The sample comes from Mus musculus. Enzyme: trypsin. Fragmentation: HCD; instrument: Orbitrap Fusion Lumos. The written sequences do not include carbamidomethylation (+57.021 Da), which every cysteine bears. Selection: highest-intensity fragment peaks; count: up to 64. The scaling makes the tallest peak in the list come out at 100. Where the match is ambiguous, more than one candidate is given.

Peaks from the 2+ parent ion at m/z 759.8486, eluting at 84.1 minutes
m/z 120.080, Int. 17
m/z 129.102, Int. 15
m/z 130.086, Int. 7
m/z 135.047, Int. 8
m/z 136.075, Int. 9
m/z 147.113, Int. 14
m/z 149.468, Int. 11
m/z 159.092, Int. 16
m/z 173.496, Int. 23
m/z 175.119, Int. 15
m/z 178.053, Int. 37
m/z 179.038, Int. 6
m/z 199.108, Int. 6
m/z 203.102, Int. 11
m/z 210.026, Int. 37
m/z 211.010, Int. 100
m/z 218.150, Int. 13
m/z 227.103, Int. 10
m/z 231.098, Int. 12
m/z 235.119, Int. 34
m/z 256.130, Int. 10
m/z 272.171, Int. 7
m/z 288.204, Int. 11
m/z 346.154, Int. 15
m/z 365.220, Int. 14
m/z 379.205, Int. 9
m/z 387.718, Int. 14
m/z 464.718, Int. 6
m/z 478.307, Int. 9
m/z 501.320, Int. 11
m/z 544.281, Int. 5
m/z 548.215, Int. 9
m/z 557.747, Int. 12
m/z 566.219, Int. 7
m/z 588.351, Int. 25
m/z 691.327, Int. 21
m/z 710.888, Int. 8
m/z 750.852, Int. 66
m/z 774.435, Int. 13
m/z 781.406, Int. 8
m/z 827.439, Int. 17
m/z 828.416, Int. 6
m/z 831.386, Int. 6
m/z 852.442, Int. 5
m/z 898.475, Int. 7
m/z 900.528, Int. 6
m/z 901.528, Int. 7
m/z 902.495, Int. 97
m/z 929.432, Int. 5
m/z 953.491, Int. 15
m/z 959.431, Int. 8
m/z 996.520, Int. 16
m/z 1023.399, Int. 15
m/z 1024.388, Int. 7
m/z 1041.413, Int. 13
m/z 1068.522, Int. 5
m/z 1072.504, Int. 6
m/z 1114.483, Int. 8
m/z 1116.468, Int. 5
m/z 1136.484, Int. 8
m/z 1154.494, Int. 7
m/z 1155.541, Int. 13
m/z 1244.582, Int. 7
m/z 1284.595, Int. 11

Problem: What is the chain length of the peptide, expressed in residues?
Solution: Residues: 14.

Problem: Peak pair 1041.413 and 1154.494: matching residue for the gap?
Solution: The spacing comes out at 113.081. That corresponds to leucine or isoleucine (L/I), residue mass 113.084.

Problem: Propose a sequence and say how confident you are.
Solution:
* HPESN(deam)TAGMDIFAK [99%]

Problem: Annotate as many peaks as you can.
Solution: y1 +K = 147.113 | y2 +A = 218.150 | y3 +F = 365.220 | y4 +I = 478.307 | y7 +GMD = 781.406 | y8 +A = 852.442 | y9 +T = 953.491 | y10 +N(deam) = 1068.522 | y11 +S = 1155.541 | y12 +E = 1284.595 | y13^2 +P = 691.327 | b2 +HP = 235.119 | b5 +ESN(deam) = 566.219 | b10 = 1041.413 | b11 +I = 1154.494 | y1-H2O = 129.102 | y1-NH3 = 130.086 | b3-H2O = 346.154 | b5-H2O = 548.215 | b10-H2O = 1023.399 | b10-NH3 = 1024.388 | b11-H2O = 1136.484 | prec-H2O^2 = 750.852 | Imm-F = 120.080